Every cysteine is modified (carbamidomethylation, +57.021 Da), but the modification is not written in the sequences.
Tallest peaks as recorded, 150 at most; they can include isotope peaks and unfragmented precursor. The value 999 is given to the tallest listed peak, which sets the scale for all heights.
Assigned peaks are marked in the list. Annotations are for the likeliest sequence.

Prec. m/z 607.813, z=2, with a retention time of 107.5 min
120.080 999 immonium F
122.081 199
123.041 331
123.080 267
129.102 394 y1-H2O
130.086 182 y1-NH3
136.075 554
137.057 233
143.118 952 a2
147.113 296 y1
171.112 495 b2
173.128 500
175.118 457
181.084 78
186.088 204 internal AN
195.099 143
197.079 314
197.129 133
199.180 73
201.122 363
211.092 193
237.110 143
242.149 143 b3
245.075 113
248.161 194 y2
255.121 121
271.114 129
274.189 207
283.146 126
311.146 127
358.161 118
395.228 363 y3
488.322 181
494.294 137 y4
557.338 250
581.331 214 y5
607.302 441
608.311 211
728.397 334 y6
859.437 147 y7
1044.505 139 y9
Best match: GLANMFSVFTK (0.99)
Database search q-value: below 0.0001 | Neutral mass: 1213.611 Da

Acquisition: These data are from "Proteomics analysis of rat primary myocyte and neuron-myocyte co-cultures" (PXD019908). Sample origin: Rattus norvegicus. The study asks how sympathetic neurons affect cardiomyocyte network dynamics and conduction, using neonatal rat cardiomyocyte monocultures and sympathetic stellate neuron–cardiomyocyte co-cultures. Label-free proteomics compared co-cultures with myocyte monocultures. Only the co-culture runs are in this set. The proteins had been digested by trypsin. The measurements were made on Q Exactive.